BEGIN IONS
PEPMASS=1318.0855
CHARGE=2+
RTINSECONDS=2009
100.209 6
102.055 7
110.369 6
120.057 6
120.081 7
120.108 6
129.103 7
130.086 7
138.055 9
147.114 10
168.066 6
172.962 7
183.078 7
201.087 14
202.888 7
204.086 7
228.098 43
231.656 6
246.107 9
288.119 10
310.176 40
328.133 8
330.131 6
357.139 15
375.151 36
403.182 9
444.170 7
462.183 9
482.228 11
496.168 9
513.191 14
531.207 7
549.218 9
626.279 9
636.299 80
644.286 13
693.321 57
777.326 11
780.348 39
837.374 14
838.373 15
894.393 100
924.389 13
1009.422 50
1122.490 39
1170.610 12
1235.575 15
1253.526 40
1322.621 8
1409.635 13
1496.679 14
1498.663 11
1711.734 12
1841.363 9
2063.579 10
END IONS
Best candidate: SSAESSLDFSQSSSLLN(+0.98)GGSGPGGDYK
Match confidence: 0.99
Theoretical neutral mass: 2634.1569 Da; Precursor error: -0.2 ppm; Share of listed intensity explained: 77%; Organism: Homo sapiens; Neutral mass: 2634.156 Da; Order taken from the database: S1-A3, L7-D8, S10-Q11, P22-G23, G24-D25
Fragment annotation:
y1	147.114
y2	310.176
y4	482.228
y6	636.299
y7	693.321
y8	780.348
y9	837.374
y10	894.393
y11	1009.422
y12	1122.490
y13	1235.575
y14	1322.621
y15	1409.635
y16	1496.679
b3	246.107
b4	375.151
b5	462.183
b6	549.218
b8	777.326
b9	924.389
y1-H2O	129.103
y1-NH3	130.086
b3-H2O	228.098
b4-H2O	357.139
b5-H2O	444.170
b6-H2O	531.207
b7-H2O	644.286
internal AE-H2O	183.078
internal AE	201.087
internal SAE	288.119
internal SSLD	403.182
imm. E	102.055
imm. F	120.081

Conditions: The sample originates from Homo sapiens. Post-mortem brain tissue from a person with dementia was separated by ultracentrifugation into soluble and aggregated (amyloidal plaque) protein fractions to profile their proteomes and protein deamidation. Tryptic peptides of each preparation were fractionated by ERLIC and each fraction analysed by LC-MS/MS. Recorded for this sample: run type: fraction series; material: post-mortem brain tissue; clinical group: dementia; fraction: ERLIC fraction 15. The method of fragmentation was HCD.